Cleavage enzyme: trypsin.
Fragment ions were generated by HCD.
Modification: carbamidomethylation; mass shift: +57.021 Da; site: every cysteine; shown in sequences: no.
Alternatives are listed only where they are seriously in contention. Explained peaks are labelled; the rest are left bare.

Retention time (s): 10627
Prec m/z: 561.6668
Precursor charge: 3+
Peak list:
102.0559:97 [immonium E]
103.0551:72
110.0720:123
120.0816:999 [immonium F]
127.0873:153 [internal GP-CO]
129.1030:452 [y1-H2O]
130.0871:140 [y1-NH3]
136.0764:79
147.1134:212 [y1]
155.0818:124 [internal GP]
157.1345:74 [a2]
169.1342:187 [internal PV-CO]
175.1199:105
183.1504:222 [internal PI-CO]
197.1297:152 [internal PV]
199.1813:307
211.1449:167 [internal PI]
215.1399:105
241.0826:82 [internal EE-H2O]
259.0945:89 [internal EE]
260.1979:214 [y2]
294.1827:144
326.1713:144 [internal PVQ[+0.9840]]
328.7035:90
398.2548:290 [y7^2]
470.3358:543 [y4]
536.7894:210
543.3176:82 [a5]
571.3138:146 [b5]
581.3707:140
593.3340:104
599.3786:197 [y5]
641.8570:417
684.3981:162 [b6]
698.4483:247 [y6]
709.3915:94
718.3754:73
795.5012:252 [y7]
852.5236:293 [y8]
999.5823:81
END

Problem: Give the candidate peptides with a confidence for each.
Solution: IAKEEIFGPVQ[+0.9840]PILK, 99%

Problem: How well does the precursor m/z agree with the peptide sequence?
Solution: The calculated m/z is 561.6624, so the error is +7.8 ppm.

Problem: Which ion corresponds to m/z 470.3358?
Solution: Peak m/z 470.3358 -> y4: the last 4 residues (PILK), charge 1+.

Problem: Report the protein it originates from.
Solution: Retinaldehyde dehydrogenase 3 (ALDH1A3, P47895), residues 407 to 421.

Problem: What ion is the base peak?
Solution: The peak at m/z 120.0816 comes from immonium F, that is, the immonium ion of phenylalanine.